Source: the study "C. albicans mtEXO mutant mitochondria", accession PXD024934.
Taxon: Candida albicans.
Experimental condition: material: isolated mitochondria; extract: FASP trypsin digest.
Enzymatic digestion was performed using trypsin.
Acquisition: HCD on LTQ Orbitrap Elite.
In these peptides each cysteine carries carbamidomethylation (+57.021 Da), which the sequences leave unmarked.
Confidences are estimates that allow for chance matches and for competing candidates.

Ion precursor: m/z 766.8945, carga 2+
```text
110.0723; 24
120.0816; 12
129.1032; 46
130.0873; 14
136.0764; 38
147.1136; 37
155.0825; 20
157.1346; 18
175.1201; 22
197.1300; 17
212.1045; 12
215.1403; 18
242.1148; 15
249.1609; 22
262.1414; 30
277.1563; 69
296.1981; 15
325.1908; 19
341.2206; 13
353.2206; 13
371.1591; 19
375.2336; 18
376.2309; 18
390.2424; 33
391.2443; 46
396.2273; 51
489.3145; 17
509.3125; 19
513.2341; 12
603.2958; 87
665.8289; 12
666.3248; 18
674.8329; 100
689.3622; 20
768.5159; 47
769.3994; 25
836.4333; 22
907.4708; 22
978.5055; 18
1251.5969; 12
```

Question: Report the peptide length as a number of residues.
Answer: 15 amino acid residues.

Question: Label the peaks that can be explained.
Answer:
imm F	120.0816
y(1)-H2O+	129.1032
y(1)-NH3+	130.0873
y(1)+	147.1136
a(2)+	157.1346
internal PGS	242.1148
internal PGSE	371.1591
internal PGSEAA	513.2341
y(13)-H2O++	665.8289
y(13)-NH3++	666.3248
y(13)++	674.8329
y(6)+	689.3622
y(7)+	836.4333
y(8)+	907.4708
y(9)+	978.5055
y(12)+	1251.5969

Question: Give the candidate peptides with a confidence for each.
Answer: LAPGSEAAFGNENKK 0.99